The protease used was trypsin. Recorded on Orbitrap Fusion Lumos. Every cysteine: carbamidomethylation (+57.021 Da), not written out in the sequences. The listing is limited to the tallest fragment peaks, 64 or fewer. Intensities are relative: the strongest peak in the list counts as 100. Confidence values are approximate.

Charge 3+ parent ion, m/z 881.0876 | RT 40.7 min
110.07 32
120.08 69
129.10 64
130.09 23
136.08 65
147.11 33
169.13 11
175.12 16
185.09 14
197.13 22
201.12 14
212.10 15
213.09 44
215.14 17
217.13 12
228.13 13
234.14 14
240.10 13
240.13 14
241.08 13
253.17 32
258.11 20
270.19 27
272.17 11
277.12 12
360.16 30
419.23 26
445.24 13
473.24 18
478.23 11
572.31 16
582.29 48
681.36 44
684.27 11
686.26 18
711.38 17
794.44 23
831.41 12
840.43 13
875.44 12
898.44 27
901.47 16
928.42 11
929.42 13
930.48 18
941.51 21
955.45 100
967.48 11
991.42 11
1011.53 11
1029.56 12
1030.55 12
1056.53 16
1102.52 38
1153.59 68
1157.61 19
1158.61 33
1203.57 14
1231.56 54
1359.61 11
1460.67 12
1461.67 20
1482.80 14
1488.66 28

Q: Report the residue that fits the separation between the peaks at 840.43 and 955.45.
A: Gap 115.02: aspartate (D), residue mass 115.03.

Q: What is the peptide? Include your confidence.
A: IRPQSEEDFEQEPDFIVYNASK (very strong)

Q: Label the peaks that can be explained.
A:
m/z 147.11: y1
m/z 234.14: y2
m/z 419.23: y4
m/z 582.29: y5
m/z 681.36: y6
m/z 794.44: y7
m/z 941.51: y8
m/z 1056.53: y9
m/z 1153.59: y10
m/z 270.19: b2
m/z 711.38: b6
m/z 840.43: b7
m/z 955.45: b8
m/z 478.23: b8^2
m/z 1102.52: b9
m/z 1231.56: b10
m/z 1359.61: b11
m/z 1488.66: b12
m/z 129.10: y1-H2O
m/z 130.09: y1-NH3
m/z 253.17: b2-NH3
m/z 175.12: b3-H2O^2
m/z 1203.57: a10
m/z 1460.67: a12
m/z 185.09: int PD-CO
m/z 213.09: int PD
m/z 240.10: int EQ-H2O
m/z 258.11: int EQ
m/z 277.12: int FE
m/z 360.16: int PDF
m/z 473.24: int PDFI
m/z 572.31: int PDFIV
m/z 686.26: int PQSEED
m/z 120.08: Imm-F
m/z 136.08: Imm-Y
m/z 1461.67: a12 isotope

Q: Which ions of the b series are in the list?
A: b2, b6, b7, b8, b9, b10, b11 and b12.

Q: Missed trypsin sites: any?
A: None present.

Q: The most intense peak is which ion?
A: mz=955.45; ion=b8; description=the first 8 residues (IRPQSEED), charge 1+